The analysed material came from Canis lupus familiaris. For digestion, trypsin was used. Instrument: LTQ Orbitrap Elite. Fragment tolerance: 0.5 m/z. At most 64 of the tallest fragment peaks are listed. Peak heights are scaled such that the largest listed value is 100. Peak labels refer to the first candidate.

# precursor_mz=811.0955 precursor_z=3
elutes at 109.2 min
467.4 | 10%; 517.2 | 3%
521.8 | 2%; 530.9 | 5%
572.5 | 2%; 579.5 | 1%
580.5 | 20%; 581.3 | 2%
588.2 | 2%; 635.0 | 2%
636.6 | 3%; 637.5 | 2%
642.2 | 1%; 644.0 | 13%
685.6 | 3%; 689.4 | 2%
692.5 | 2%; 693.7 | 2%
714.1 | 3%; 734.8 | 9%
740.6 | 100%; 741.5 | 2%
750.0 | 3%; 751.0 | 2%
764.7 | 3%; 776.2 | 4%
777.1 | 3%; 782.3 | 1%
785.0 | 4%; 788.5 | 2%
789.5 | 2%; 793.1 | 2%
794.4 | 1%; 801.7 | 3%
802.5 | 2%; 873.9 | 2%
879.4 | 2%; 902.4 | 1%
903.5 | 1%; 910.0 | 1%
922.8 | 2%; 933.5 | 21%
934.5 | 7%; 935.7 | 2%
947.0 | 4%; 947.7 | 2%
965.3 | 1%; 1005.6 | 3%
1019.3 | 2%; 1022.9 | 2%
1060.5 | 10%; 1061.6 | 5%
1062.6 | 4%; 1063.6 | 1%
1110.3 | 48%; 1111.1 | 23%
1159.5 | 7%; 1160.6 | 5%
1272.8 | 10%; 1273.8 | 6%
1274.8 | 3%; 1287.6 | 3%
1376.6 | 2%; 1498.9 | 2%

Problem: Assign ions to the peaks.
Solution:
467.4  y8^2+
580.5  b11^2+ or y10^2+
588.2  y5
714.1  y13^2+
734.8  y20-18^3+ or y20-17^3+
740.6  y20^3+
750.0  b14^2+
764.7  y14^2+
789.5  b15-18^2+
933.5  y8
934.5  y8 13C
1005.6  b9
1110.3  y20^2+
1272.8  b12 or y11
1498.9  b14

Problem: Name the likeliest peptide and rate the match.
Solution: VIPSQEHLTGPLPEPFTNGEIR, 99%

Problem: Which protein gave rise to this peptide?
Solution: Na(+)/H(+) exchange regulatory cofactor NHE-RF (NHERF1, A0A8P0SA85), residues 251 to 272 (other genes whose proteins hold it: 1).

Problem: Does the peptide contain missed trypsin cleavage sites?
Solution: None present.

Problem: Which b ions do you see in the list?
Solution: b9 and b14.

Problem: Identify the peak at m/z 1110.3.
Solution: m/z 1110.3 is assigned as y20^2+, that is, the last 20 residues (PSQEHLTGPLPEPFTNGEIR), charge 2+.